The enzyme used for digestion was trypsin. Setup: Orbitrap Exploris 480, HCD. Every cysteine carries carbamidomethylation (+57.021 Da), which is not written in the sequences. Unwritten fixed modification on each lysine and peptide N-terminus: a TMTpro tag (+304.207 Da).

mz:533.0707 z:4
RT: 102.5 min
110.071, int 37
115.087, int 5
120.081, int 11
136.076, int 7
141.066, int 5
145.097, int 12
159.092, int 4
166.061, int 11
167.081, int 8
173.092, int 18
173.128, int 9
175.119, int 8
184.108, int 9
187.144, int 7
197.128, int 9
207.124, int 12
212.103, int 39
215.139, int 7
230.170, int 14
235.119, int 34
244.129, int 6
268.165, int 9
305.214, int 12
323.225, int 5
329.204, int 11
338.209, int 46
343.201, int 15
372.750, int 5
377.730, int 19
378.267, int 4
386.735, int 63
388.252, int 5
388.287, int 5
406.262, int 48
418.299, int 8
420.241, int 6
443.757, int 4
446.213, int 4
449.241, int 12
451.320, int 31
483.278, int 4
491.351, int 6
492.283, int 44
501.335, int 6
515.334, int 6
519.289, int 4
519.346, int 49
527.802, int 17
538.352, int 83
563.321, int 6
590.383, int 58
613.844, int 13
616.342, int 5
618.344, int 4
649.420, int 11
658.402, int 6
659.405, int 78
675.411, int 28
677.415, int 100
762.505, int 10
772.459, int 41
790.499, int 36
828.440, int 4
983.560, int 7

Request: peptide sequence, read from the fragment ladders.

Precursor: m/z 533.0707; charge: 4+; neutral mass: 2128.254 Da.

The y ladder begins at 19.018 (water plus a proton) and is read from the C-terminus:
y1 451.320: +432.302 = K(+304.21)
y2 538.352: +87.032 = S
y3 675.411: +137.059 = H
y4 772.459: +97.048 = P
y6 983.560: +211.101 = maybe N + P; order not shown
Gap between the last y ion and the whole peptide (MH+): 1145.70 = an open gap

b series read N-terminus first; origin at a proton (1.007):
b1 406.262: +405.255 = T with the terminal +304.21
b2 519.346: +113.084 = L/I
b3 590.383: +71.037 = A
b4 677.415: +87.032 = S
b5 790.499: +113.084 = L/I

Given the precursor mass, the b ion at 790.499 and the y ion at 983.560 break bonds that are 356.21 apart: an open gap

From these steps alone: TLASL<gap 356.21><gap 211.101>PHSK. Read L as L or I.

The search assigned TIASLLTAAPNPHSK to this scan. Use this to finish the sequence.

356.21 Da is LTAA, whose residues add up to 356.206.
211.101 Da is PN, whose residues add up to 211.096.
Total: 2128.250 Da calculated, 2128.254 Da from the precursor.

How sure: very high, 99%
Assignments: b_4 = 677.415 | y_2 = 538.352 | b_4-18 = 659.405 | y_4^2 = 386.735 | b_3 = 590.383 | b_2 = 519.346 | b_1 = 406.262 | y_3^2 = 338.209 | y_6^2 = 492.283 | y_4 = 772.459 | int(PN) = 212.103 | imm(H) = 110.071 | b_5 = 790.499 | int(PH) = 235.119 | y_1 = 451.320 | y_3 = 675.411 | y_4-18^2 = 377.730 | int(TA) = 173.092 | y_7^2 = 527.802 | y_9^2 = 613.844 | int(PH-28) = 207.124 | int(TA-28) = 145.097 | tag ion = 305.214 | y_3-18^2 = 329.204 | a_4 = 649.420 | a_5 = 762.505 | int(LT-18) = 197.128 | int(PN-28) = 184.108 | y_6 = 983.560 | int(LT) = 215.139 | int(LT-28) = 187.144 | a_2 = 491.351 | y_8^2 = 563.321 | b_2-18 = 501.335 | int(TAA) = 244.129 | y_5^2 = 443.757 | a_1 = 378.267 | y_6-18^2 = 483.278 | int(PNPH) = 446.213 | y_7-17^2 = 519.289